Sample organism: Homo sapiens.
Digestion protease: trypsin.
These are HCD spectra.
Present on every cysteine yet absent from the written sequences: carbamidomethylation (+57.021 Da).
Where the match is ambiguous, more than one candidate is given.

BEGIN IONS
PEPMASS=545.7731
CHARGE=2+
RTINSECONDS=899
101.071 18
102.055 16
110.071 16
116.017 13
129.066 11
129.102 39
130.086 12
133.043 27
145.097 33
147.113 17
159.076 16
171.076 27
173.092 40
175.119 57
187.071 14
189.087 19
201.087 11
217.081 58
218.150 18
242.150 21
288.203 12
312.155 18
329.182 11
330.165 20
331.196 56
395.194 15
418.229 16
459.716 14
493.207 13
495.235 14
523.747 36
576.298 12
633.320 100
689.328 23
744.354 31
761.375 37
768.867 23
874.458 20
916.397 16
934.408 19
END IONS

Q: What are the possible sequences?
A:
1. TDLQGSASPSK - high, 99%

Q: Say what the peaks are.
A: 101.071 = immonium Q; 129.102 = y1-H2O; 130.086 = y1-NH3; 147.113 = y1; 159.076 = int(SA); 189.087 = a2; 217.081 = b2; 242.150 = int(LQ); 312.155 = b3-H2O; 330.165 = b3; 331.196 = y3; 418.229 = y4; 576.298 = y6; 633.320 = y7; 744.354 = y8-NH3; 761.375 = y8; 874.458 = y9

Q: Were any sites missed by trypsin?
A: No, none.

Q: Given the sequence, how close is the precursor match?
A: A theoretical m/z of 545.7724 puts the error at +1.3 ppm.